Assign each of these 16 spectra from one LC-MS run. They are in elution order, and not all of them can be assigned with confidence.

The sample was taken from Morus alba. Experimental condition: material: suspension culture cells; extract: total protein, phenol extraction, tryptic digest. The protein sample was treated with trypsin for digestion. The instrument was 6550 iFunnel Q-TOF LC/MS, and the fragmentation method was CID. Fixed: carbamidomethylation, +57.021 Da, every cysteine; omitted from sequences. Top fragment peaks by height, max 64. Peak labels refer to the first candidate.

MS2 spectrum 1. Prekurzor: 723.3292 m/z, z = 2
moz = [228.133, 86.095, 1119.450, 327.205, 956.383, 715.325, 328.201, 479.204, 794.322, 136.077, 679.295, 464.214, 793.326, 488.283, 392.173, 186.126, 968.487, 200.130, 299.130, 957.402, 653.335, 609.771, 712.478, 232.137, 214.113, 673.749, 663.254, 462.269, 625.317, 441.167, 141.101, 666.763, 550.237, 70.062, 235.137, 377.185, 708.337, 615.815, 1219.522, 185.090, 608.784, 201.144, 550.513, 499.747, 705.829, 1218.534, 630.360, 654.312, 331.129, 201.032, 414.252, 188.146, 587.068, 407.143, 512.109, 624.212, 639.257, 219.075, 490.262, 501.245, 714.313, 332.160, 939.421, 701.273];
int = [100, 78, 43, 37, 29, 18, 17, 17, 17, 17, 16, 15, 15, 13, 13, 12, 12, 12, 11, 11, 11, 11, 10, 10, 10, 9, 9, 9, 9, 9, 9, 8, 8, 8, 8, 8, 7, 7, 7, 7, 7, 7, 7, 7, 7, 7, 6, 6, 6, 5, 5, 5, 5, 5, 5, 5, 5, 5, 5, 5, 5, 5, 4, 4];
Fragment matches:
mz,ion
86.095,imm. L/I
136.077,imm. Y
228.133,b2
232.137,y2
327.205,b3
377.185,int(NVY)
392.173,y3
462.269,a4
479.204,y4
490.262,b4
550.237,y5
609.771,y10++
653.335,b5
679.295,y6
714.313,parent-H2O++
793.326,y7
956.383,y8
1119.450,y9
1218.534,y10
Ranked matches:
* INVYYNEASCGR	almost certain

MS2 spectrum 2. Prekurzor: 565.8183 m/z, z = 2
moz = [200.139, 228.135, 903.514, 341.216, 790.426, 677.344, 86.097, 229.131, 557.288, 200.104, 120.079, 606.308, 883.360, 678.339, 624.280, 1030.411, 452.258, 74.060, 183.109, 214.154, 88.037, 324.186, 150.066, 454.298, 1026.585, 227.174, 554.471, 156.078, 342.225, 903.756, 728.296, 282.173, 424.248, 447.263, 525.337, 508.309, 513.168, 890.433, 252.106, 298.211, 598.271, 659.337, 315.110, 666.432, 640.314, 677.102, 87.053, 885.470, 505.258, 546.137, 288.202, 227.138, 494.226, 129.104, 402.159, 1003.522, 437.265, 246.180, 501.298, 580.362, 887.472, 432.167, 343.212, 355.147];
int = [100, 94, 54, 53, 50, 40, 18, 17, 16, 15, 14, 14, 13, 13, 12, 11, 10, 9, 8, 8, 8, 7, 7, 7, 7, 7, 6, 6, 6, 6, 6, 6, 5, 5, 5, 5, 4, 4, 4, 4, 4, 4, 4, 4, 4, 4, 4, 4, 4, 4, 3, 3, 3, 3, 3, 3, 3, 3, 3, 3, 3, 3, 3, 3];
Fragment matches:
mz,ion
74.060,imm. T
86.097,imm. L/I
200.139,a2
227.174,int(II)
228.135,b2
246.180,y2
298.211,int(IIA)
324.186,b3-NH3
341.216,b3
452.258,y9++
454.298,b4
505.258,y5
508.309,b5-NH3
525.337,b5
606.308,y6
659.337,y7-H2O
677.344,y7
790.426,y8
885.470,b9
903.514,y9
Ranked matches:
* NIIIATGSDVK	highly likely

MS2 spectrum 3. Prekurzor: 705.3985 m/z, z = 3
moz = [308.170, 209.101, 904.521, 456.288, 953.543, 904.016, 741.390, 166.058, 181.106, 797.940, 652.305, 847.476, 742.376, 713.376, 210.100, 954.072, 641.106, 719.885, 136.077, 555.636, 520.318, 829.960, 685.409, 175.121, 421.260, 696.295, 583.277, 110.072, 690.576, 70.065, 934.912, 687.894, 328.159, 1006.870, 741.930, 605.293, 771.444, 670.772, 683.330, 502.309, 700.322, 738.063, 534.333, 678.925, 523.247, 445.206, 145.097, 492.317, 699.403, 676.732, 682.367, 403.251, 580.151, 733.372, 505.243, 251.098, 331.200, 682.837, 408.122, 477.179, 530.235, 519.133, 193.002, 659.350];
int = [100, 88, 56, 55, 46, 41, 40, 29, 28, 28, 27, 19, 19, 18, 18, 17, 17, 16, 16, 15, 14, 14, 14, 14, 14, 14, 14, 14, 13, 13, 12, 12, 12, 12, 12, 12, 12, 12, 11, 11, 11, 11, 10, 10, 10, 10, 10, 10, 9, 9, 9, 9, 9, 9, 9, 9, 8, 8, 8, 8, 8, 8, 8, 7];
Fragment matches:
mz,ion
70.065,imm. P
110.072,imm. H
175.121,y1
181.106,a2
209.101,b2
308.170,b3
403.251,b4-H2O
421.260,b4
456.288,y4
502.309,b5-H2O
520.318,b5
699.403,parent-H2O+++
741.390,y14++
771.444,y7
797.940,y15++
829.960,b16++
847.476,y16++
904.016,y17++
904.521,y17++ M+1
953.543,y18++
Ranked matches:
* AHVIVIGATNRPNSIDPALR	highly likely

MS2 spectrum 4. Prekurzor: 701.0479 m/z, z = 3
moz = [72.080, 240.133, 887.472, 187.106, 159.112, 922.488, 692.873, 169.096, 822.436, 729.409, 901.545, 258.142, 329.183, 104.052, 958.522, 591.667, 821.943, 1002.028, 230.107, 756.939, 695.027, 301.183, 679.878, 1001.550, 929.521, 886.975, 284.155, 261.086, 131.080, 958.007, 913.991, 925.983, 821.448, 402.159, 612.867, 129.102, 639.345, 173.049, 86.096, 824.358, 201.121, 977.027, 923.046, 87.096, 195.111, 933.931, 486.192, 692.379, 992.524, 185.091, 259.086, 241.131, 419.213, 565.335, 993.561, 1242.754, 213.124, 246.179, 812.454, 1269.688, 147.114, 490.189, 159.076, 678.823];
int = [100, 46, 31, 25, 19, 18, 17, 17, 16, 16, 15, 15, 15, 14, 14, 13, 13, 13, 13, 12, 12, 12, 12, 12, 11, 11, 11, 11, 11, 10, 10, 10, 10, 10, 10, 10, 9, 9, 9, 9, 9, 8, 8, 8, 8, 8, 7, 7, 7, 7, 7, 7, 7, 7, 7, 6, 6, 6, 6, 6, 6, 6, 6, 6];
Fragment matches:
mz,ion
72.080,imm. V
86.096,imm. L/I
104.052,imm. M
129.102,y1-H2O
131.080,int(SA-CO)
147.114,y1
159.076,int(SA)
159.112,a2
169.096,b2-H2O
187.106,b2
201.121,int(TV)
240.133,b3-H2O
246.179,y2
258.142,b3
261.086,int(ME)
301.183,a4
329.183,b4
565.335,y10++
612.867,y11-H2O++
695.027,parent-H2O+++
729.409,y6
756.939,y14++
812.454,y15-H2O++
821.448,y15++
821.943,y15++ M+1
886.975,y16++
913.991,y17-NH3++
922.488,y17++
929.521,y8
958.007,y18++
992.524,y19-H2O++
1242.754,y11
Ranked matches:
* VSAAMENGVLTVTVPKEEVK	almost certain

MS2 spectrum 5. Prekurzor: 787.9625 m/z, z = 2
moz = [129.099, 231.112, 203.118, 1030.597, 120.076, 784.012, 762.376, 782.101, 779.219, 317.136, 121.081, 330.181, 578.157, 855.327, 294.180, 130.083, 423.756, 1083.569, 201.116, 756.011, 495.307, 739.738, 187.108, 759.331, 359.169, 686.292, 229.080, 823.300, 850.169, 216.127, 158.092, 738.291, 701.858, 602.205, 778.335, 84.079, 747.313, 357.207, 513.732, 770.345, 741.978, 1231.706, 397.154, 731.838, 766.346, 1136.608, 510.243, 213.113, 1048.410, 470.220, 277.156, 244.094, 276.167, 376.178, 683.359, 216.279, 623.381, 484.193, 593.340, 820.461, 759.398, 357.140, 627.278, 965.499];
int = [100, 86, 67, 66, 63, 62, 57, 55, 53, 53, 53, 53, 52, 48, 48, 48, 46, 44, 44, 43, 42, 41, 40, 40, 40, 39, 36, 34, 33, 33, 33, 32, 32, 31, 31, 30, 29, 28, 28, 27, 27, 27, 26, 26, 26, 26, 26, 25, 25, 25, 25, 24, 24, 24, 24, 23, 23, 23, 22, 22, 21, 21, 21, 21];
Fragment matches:
mz,ion
84.079,imm. K-NH3
158.092,y1-NH3
203.118,a2
231.112,b2
330.181,b3
623.381,y11++
820.461,y7
1030.597,y9
Ranked matches:
* MVVSKPLYVALAQR	highly likely

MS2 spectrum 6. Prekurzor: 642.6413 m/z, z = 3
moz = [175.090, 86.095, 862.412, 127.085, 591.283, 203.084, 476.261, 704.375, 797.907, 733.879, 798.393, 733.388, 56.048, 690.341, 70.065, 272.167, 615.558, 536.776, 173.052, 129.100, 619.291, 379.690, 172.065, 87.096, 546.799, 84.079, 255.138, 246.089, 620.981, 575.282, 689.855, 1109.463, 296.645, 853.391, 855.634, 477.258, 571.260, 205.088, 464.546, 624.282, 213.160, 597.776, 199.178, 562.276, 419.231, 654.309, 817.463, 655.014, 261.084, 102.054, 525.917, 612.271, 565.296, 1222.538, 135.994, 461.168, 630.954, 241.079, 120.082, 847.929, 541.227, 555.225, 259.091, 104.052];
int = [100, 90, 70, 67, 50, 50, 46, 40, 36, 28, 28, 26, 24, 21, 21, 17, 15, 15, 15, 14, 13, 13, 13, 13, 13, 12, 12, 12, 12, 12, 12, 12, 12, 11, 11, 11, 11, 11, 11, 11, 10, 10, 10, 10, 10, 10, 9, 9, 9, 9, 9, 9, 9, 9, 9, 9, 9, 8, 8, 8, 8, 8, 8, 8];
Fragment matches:
mz,ion
70.065,imm. P
86.095,imm. L/I
102.054,imm. E
104.052,imm. M
120.082,imm. F
175.090,a2
203.084,b2
241.079,int(EE-H2O)
259.091,int(EE)
272.167,y2
461.168,b4
476.261,y4
555.225,b10++
575.282,y15+++
591.283,y5
689.855,y12++
704.375,y6
733.388,y13++
797.907,y14++
817.463,y7
862.412,y15++
1109.463,b10
1222.538,b11
Ranked matches:
* AMEESGNDKFLIDGFPR	almost certain

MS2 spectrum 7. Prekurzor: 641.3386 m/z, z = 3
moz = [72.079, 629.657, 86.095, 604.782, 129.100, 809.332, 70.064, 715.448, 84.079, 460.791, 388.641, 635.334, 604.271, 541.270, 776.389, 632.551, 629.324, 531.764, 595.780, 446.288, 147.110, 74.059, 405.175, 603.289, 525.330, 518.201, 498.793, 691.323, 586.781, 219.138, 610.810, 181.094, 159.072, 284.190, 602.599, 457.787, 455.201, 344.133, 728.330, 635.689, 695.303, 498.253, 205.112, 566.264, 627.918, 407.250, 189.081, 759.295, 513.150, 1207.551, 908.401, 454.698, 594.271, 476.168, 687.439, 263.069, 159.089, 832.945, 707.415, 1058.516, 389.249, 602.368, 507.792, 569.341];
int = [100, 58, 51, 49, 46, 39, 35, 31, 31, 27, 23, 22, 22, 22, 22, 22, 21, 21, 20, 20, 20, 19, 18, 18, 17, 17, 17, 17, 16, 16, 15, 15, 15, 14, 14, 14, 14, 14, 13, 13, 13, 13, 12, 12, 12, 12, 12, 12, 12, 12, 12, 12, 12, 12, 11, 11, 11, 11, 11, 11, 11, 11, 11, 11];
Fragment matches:
mz,ion
70.064,imm. P
72.079,imm. V
74.059,imm. T
86.095,imm. L/I
389.249,b3
405.175,y6++
498.793,b10-H2O++
566.264,y4
595.780,y10-NH3++
602.368,b6
604.271,y10++
635.334,parent-H2O+++
695.303,y5
715.448,b7
809.332,y6
908.401,y7
1207.551,y10
Ranked matches:
* KIFVGGIPTTVNEDEFR	highly likely

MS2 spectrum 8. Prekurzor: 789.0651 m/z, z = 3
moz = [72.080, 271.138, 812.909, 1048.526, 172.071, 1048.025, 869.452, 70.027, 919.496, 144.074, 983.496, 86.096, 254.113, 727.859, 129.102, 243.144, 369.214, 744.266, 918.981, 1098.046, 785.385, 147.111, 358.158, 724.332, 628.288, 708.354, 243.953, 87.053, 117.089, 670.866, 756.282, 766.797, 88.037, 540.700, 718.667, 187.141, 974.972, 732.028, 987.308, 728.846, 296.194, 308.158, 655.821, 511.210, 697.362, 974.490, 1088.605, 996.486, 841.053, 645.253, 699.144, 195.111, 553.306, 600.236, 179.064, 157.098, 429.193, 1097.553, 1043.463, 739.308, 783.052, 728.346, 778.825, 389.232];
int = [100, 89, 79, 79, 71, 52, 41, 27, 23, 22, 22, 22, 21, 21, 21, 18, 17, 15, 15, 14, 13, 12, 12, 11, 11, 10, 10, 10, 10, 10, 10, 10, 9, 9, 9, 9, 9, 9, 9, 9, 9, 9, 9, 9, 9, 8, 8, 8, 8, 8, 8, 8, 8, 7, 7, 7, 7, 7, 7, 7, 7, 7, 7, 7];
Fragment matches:
mz,ion
72.080,imm. V
86.096,imm. L/I
87.053,a1
129.102,y1-H2O
144.074,a2
147.111,y1
157.098,int(GV)
172.071,b2
243.144,a3
254.113,b3-NH3
271.138,b3
358.158,int(VEE)
389.232,y3
429.193,int(EGLE)
511.210,b5-H2O
628.288,b6
655.821,y11++
727.859,y13++
783.052,parent-H2O+++
812.909,y15++
869.452,y16++
918.981,y17++
974.490,y18-H2O++
974.972,y18-NH3++
983.496,y18++
1048.025,y19++
1048.526,y19++ M+1
1097.553,y20++
1098.046,y20++ M+1
Ranked matches:
* NGVEEVLGLGSLSDYEKEGLEK	highly likely

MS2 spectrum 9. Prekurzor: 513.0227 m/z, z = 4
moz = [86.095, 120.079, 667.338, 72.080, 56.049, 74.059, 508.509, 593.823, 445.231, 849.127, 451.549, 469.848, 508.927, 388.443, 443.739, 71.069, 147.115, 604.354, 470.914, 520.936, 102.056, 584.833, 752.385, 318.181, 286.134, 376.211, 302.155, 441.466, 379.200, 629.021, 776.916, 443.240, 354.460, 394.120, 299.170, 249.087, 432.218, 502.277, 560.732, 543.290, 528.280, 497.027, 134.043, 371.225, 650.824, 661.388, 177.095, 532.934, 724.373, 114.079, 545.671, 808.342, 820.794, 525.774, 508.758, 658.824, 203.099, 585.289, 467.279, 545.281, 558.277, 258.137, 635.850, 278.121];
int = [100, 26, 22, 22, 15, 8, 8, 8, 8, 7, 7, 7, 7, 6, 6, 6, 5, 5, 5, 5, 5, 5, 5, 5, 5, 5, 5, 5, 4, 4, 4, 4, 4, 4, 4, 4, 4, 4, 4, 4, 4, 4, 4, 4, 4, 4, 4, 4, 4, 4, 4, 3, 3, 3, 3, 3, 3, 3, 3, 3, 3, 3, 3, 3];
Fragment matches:
mz,ion
72.080,imm. V
74.059,y1++
86.095,imm. L/I
102.056,imm. E
120.079,imm. F
147.115,y1
249.087,int(M(ox)T)
318.181,b3
376.211,y3
443.240,y8++
445.231,y12+++
508.509,parent-H2O++++
508.758,parent-NH3++++
528.280,b5-H2O
543.290,y10++
585.289,b6-H2O
593.823,y11++
658.824,y12-NH3++
661.388,y6
667.338,y12++
752.385,y14++
Ranked matches:
* FGIVEGLM(ox)TTVHSITATQK	highly likely

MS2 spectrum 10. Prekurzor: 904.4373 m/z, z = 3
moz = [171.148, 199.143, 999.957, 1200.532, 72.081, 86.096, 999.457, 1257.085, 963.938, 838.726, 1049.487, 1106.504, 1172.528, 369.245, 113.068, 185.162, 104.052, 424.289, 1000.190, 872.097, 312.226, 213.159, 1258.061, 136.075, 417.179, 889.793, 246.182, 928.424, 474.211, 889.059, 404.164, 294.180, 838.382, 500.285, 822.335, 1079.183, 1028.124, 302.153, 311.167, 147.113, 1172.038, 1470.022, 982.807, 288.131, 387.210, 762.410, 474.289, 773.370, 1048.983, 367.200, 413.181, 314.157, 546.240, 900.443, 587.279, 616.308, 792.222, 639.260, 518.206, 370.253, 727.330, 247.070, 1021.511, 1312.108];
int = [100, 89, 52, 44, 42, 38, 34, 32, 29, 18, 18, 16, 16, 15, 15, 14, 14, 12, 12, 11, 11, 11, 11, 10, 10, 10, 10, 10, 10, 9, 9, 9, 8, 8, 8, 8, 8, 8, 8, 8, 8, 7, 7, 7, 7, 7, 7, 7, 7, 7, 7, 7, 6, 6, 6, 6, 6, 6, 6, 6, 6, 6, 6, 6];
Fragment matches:
mz,ion
72.081,imm. V
86.096,imm. L/I
104.052,imm. M
136.075,imm. Y
147.113,y1
171.148,a2
199.143,b2
213.159,int(VI)
294.180,y2
302.153,int(IGM)
312.226,b3
369.245,b4
417.179,int(IGMD)
500.285,b5
838.382,y22+++
900.443,y7
928.424,y15++
963.938,y16++
999.457,y17++
999.957,y17++ M+1
1048.983,y18++
1106.504,y19++
1172.038,y20++
1200.532,y21++
1257.085,y22++
Ranked matches:
* VVIGMDVAASEFYGEDKTYDLNFK	highly likely

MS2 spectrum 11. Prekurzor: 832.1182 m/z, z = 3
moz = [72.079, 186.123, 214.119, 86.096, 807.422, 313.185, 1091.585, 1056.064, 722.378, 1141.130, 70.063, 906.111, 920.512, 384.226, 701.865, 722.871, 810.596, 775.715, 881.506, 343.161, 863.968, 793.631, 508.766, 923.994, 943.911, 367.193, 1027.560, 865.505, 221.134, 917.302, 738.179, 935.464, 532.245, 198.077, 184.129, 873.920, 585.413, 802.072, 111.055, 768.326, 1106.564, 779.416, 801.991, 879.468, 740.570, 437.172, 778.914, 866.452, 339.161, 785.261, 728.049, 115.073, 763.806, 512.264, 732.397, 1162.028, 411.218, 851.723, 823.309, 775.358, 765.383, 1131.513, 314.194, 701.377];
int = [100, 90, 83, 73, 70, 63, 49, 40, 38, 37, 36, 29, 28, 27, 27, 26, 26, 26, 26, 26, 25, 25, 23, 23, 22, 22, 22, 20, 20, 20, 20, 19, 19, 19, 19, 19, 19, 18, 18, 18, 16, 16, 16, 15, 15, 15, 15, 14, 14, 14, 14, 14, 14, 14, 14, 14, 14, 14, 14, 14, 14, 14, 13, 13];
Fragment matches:
mz,ion
72.079,imm. V
86.096,imm. L/I
186.123,a2
214.119,b2
313.185,b3
343.161,int(VAGD)
367.193,b4-NH3
384.226,b4
508.766,y9++
722.378,y14++
778.914,y15++
779.416,y15++ M+1
807.422,y16++
863.968,y17++
879.468,y8
881.506,b9
920.512,y18++
1027.560,y20++
1056.064,y21++
1091.585,y22++
1141.130,y23++
Ranked matches:
* NVVAGDVLIGLPSSGVHSNGFSLVR	highly likely

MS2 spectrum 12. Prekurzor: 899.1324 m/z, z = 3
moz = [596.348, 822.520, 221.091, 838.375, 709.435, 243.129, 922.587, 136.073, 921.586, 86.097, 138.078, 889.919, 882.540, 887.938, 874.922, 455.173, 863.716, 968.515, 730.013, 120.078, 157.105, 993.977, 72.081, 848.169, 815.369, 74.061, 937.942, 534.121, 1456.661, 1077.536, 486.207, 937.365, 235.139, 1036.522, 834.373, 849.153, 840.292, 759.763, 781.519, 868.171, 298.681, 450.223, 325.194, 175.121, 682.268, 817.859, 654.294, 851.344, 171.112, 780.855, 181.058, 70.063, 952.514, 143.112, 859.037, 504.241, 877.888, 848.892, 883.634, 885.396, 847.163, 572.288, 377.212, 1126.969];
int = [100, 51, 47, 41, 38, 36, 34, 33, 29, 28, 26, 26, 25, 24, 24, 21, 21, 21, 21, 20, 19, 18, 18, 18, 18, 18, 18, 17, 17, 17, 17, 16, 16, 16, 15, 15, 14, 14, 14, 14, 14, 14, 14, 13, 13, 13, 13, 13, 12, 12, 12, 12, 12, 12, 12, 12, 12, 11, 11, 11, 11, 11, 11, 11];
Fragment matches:
mz,ion
70.063,imm. P
72.081,imm. V
86.097,imm. L/I
175.121,y1
221.091,b2
298.681,y6++
596.348,y6
709.435,y7
780.855,b15++
822.520,y8
834.373,b8
838.375,b16++
921.586,y9
993.977,b19++
Ranked matches:
* GYAGEENIREALEGADVVIIPAGVPR	highly likely

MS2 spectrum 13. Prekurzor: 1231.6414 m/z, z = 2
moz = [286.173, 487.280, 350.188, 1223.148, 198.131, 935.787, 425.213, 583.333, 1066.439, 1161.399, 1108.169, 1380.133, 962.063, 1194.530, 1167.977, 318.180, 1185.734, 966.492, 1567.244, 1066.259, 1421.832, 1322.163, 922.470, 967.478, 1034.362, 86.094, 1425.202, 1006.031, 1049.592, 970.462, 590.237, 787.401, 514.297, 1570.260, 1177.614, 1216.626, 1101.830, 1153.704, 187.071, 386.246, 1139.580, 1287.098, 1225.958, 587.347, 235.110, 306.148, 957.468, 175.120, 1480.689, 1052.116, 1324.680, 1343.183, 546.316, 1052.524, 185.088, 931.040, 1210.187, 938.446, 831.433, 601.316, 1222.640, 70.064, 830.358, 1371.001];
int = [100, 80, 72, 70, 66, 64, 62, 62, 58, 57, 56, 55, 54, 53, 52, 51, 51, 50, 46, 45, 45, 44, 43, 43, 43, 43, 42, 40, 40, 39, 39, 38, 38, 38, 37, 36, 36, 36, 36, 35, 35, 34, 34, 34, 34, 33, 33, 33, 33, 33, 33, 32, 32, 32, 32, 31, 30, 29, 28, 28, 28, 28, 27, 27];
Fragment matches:
mz,ion
70.064,imm. P
86.094,imm. L/I
175.120,y1
286.173,b3
514.297,b5-H2O
587.347,y5
831.433,b8
922.470,y16++
957.468,y17-NH3++
1139.580,y20++
1177.614,y10
1222.640,parent-H2O++
1223.148,parent-NH3++
1324.680,y11
Ranked matches:
* AITVFSPDGHLFQVEYALEAVR	highly likely

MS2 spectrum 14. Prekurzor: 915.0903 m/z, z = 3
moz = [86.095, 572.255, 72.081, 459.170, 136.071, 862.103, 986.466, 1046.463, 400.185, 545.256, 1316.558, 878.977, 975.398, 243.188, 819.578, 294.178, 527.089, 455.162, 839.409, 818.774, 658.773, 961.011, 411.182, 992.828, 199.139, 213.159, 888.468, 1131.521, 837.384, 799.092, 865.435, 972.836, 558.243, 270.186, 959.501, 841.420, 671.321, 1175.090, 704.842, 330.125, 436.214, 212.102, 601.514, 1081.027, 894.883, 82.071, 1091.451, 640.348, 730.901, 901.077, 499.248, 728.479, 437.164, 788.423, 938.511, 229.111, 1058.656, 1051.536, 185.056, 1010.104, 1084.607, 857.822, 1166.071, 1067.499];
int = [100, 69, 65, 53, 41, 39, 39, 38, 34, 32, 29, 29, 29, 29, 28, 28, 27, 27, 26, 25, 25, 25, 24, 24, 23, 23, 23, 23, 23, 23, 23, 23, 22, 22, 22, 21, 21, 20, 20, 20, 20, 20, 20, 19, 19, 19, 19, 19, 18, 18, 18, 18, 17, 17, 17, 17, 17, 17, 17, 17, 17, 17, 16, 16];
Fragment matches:
mz,ion
72.081,imm. V
86.095,imm. L/I
294.178,y2
330.125,b3
459.170,b4
572.255,b5
658.773,y10++
671.321,b6
837.384,y13++
841.420,b8
894.883,y14++
1316.558,y10
Ranked matches:
* DDVELVAVNDPFITTDYM(ox)TYMFK	about even
* DDVELVAVNDPFITTDYMTYM(ox)FK	less likely

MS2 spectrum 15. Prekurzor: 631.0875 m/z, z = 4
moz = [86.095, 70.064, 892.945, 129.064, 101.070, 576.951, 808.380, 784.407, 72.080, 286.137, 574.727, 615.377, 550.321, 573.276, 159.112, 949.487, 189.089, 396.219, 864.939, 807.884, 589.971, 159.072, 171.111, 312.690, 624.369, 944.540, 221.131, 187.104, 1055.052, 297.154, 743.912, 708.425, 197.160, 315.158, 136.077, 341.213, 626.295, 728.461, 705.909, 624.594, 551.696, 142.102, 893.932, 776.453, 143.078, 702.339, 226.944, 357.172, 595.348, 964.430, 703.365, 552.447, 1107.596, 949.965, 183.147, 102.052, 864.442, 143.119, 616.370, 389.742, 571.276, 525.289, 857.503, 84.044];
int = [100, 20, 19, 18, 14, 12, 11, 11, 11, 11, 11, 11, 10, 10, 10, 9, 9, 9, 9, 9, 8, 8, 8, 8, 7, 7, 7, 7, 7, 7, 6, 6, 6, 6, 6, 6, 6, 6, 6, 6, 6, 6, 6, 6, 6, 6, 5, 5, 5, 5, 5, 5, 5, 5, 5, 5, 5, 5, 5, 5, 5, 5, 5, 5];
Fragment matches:
mz,ion
70.064,imm. P
72.080,imm. V
84.044,imm. E-H2O
86.095,imm. L/I
101.070,a2
129.064,b2
136.077,imm. Y
297.154,b4-H2O
396.219,b5-H2O
624.369,b7
703.365,y17+++
776.453,b9-H2O
807.884,y12++
808.380,y12++ M+1
864.442,y13++
864.939,y13++ M+1
892.945,y14++
949.487,y15++
Ranked matches:
* GASVVPLLGIDVWEHAYYLQYK	highly likely

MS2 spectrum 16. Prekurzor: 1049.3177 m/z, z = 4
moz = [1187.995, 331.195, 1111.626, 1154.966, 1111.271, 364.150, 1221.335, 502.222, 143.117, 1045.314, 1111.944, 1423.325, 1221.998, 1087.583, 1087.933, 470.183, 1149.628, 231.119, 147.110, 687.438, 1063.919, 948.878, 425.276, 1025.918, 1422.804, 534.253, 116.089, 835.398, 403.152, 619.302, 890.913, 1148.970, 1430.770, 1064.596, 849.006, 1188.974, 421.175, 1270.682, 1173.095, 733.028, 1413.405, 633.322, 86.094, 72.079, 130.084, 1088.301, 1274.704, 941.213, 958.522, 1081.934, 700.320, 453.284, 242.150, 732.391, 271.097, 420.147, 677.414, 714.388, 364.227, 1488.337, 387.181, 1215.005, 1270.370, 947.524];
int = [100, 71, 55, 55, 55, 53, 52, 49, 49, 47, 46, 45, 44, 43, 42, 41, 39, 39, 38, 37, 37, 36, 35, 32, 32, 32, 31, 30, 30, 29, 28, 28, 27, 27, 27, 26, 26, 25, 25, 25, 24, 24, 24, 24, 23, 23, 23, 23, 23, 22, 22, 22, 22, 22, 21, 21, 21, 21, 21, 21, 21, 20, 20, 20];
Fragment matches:
mz,ion
72.079,imm. V
86.094,imm. L/I
130.084,y1-NH3
143.117,a2
147.110,y1
331.195,y3
364.150,int(SEF)
387.181,b4
534.253,b5
633.322,b6
714.388,b7-H2O
732.391,b7
948.878,y25+++
958.522,y17++
1063.919,y28+++
1087.583,y29+++
1111.271,y30+++
1149.628,y10
1154.966,y31+++
1187.995,y32+++
1422.804,y25++
Ranked matches:
* GISEFVVMAADTEPLEILLHLPLLAEDKNVPYVFVPSK	highly likely